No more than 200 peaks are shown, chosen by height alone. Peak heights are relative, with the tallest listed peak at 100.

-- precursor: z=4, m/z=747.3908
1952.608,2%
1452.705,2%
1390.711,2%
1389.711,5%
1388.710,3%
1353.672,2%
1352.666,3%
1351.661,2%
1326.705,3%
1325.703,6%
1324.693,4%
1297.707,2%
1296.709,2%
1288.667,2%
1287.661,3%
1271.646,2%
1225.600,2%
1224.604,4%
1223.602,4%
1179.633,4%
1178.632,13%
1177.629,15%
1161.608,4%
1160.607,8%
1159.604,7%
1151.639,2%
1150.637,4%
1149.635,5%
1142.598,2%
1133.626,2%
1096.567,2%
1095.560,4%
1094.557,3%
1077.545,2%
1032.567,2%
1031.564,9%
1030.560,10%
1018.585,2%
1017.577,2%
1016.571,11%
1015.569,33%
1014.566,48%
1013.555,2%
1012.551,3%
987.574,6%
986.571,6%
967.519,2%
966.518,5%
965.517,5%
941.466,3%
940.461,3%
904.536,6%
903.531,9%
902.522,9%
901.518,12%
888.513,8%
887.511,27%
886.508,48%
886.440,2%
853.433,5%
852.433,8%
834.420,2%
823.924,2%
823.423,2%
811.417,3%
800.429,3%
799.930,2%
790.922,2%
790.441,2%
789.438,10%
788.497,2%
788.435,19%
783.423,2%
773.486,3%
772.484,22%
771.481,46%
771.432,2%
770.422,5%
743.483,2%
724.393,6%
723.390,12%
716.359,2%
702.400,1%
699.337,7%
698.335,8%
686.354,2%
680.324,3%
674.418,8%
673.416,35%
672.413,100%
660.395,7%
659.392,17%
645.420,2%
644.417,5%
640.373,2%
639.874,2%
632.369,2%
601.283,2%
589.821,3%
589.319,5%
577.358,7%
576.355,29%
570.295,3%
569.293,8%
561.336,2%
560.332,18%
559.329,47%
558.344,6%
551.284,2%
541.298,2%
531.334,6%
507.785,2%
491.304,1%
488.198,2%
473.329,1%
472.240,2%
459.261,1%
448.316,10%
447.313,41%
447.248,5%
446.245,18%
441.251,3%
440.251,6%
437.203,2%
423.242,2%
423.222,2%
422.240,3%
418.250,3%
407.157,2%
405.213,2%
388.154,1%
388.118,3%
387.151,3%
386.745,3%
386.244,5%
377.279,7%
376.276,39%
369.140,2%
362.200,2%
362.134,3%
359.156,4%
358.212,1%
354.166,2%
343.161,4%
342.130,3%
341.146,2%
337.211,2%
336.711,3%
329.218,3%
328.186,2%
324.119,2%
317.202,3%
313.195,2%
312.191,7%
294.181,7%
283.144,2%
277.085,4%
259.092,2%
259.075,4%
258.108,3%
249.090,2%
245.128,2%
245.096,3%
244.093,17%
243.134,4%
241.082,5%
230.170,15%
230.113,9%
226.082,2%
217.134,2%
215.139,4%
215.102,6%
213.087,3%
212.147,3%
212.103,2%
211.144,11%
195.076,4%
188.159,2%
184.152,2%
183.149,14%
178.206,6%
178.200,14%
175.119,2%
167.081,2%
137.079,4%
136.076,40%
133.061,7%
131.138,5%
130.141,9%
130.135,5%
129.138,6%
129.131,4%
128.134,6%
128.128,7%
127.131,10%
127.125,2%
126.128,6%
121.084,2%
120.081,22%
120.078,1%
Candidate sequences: {"[+229.1629]-SELLVDQYFPLTQEELEM[+15.9949]EAK[+229.1629]": "99%"}
Elemental formula: C128[13C]8H214N26[15N]2O44S; Monoisotopic mass: 2985.5299 Da; Precursor error: +1.4 ppm; Intensity explained: 89%; Backbone bonds with an ion: 19 of 20; Source protein: Perilipin-2 (Plin2, P43883); Protein's organism: Mus musculus; Measured neutral mass: 2985.534 Da
Peak assignments: 376.276 -> y1, 447.313 -> y2, 576.355 -> y3, 723.390 -> y4, 362.200 -> y4 2+, 852.433 -> y5, 965.517 -> y6, 1094.557 -> y7, 1223.602 -> y8, 1351.661 -> y9, 1452.705 -> y10, 317.202 -> b1, 446.245 -> b2, 559.329 -> b3, 672.413 -> b4, 771.481 -> b5, 886.508 -> b6, 1014.566 -> b7, 1177.629 -> b8, 1324.693 -> b9, 558.344 -> y3-H2O, 659.392 -> y4-CH4SO, 788.435 -> y5-CH4SO, 834.420 -> y5-H2O, 901.518 -> y6-CH4SO, 1030.560 -> y7-CH4SO, 1159.604 -> y8-CH4SO, 1287.661 -> y9-CH4SO, 1388.710 -> y10-CH4SO, 1160.607 -> b8-NH3, 418.250 -> a2, 531.334 -> a3, 644.417 -> a4, 743.483 -> a5, 986.571 -> a7, 1149.635 -> a8, 1296.709 -> a9, 183.149 -> int PL-CO, 211.144 -> int PL, 212.103 -> int TQ-H2O, 215.102 -> int VD, 215.139 -> int LT, 217.134 -> int FP-CO, 230.113 -> int TQ, 241.082 -> int EE-H2O, 243.134 -> int EL, 244.093 -> int DQ, 245.128 -> int FP, 249.090 -> int EM[+15.9949]-CO, 258.108 -> int QE, 259.075 -> int EM[+15.9949]-H2O, 259.092 -> int EE, 277.085 -> int EM[+15.9949], 294.181 -> int PLT-H2O, 312.191 -> int PLT, 328.186 -> int LVD, 341.146 -> int TQE-H2O, 343.161 -> int VDQ, 358.212 -> int FPL, 359.156 -> int TQE, 369.140 -> int QEE-H2O, 387.151 -> int QEE, 407.157 -> int DQY, 440.251 -> int PLTQ, 459.261 -> int FPLT, 472.240 -> int LTQE, 488.198 -> int TQEE, 569.293 -> int PLTQE, 698.335 -> int PLTQEE, 120.081 -> imm(F), 136.076 -> imm(Y), 230.170 -> cleaved tag, 126.128 -> reporter, 127.125 -> reporter, 127.131 -> reporter, 128.128 -> reporter, 128.134 -> reporter, 129.131 -> reporter, 129.138 -> reporter, 130.135 -> reporter, 130.141 -> reporter, 131.138 -> reporter, 121.084 -> imm(F) M+1, 137.079 -> imm(Y) M+1, 184.152 -> int PL-CO M+1, 212.147 -> int PL M+1, 245.096 -> int DQ M+1, 313.195 -> int PLT M+1, 377.279 -> y1 M+1, 388.154 -> int QEE M+1, 441.251 -> int PLTQ M+1, 447.248 -> b2 M+1, 448.316 -> y2 M+1, 560.332 -> b3 M+1, 561.336 -> b3 M+2, 570.295 -> int PLTQE M+1, 577.358 -> y3 M+1, 645.420 -> a4 M+1, 660.395 -> y4-CH4SO M+1, 673.416 -> b4 M+1, 674.418 -> b4 M+2, 699.337 -> int PLTQEE M+1, 724.393 -> y4 M+1, 772.484 -> b5 M+1, 773.486 -> b5 M+2, 789.438 -> y5-CH4SO M+1, 790.441 -> y5-CH4SO M+2, 853.433 -> y5 M+1, 887.511 -> b6 M+1, 888.513 -> b6 M+2, 902.522 -> y6-CH4SO M+1, 903.531 -> y6-CH4SO M+2, 904.536 -> y6-CH4SO M+3, 966.518 -> y6 M+1, 967.519 -> y6 M+2, 987.574 -> a7 M+1, 1015.569 -> b7 M+1, 1016.571 -> b7 M+2, 1017.577 -> b7 M+3, 1031.564 -> y7-CH4SO M+1, 1032.567 -> y7-CH4SO M+2, 1095.560 -> y7 M+1, 1096.567 -> y7 M+2, 1150.637 -> a8 M+1, 1151.639 -> a8 M+2, 1161.608 -> b8-NH3 M+1, 1178.632 -> b8 M+1, 1179.633 -> b8 M+2, 1224.604 -> y8 M+1, 1225.600 -> y8 M+2, 1288.667 -> y9-CH4SO M+1, 1297.707 -> a9 M+1, 1325.703 -> b9 M+1, 1326.705 -> b9 M+2, 1352.666 -> y9 M+1, 1353.672 -> y9 M+2, 1389.711 -> y10-CH4SO M+1, 1390.711 -> y10-CH4SO M+2

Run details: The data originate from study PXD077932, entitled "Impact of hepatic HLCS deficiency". The sample under study is from Mus musculus. Sample conditions: run type: fraction series; material: liver; genotype: Hlcs floxed; time: 24 h fasted; tmt mix: eGFP-injected control and iCre-injected Hlcs liver knockout; fraction: 13. Proteolytic enzyme: trypsin. Instrument and fragmentation method: Orbitrap Fusion Lumos, HCD.